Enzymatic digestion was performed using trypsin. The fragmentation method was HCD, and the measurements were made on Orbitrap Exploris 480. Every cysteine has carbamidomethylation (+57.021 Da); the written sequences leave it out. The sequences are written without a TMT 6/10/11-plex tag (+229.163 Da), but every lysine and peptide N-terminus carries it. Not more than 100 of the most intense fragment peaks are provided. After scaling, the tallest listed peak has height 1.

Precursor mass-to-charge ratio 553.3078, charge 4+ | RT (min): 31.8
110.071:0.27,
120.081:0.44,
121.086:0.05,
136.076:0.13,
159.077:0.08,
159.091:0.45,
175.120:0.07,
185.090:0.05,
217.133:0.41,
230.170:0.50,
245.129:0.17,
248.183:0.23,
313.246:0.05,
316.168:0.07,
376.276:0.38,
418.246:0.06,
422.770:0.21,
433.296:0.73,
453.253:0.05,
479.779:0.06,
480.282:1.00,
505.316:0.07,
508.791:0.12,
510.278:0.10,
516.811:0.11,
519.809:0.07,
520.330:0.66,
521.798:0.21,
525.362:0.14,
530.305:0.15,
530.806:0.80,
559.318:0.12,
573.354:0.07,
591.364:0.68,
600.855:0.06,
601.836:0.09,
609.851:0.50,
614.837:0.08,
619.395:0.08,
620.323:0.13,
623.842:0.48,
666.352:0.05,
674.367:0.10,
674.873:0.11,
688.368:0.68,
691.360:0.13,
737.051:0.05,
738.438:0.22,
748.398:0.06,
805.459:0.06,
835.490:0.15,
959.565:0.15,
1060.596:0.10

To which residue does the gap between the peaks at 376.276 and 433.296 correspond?
Here the gap is 57.020, a match for glycine (G) with its residue mass of 57.021.

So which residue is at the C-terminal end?
K, lysine.

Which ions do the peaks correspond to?
376.276 → y1
433.296 → y2
520.330 → y3
591.364 → y4
738.438 → y5
835.490 → y6
418.246 → y6++
422.770 → b4++
959.565 → b5
480.282 → b5++
1060.596 → b6
530.806 → b6++
623.842 → b7++
688.368 → b8++
573.354 → y4-H2O
521.798 → b6-H2O++
614.837 → b7-H2O++
159.077 → internal-AS
217.133 → internal-PF-CO
245.129 → internal-PF
316.168 → internal-PFA
120.081 → imm F
159.091 → imm W
230.170 → cleaved tag
121.086 → imm F isotope

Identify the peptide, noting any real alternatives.
KAADDTWEPFASGK [99%]

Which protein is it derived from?
Transthyretin (TTR, P02766), residues 55 to 68.

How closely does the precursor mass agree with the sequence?
Calculated m/z: 553.3070; error: +1.5 ppm.

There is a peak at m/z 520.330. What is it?
That peak, m/z 520.330, is y3: the last 3 residues (SGK), charge 1+.

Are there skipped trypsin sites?
1 found, after K1.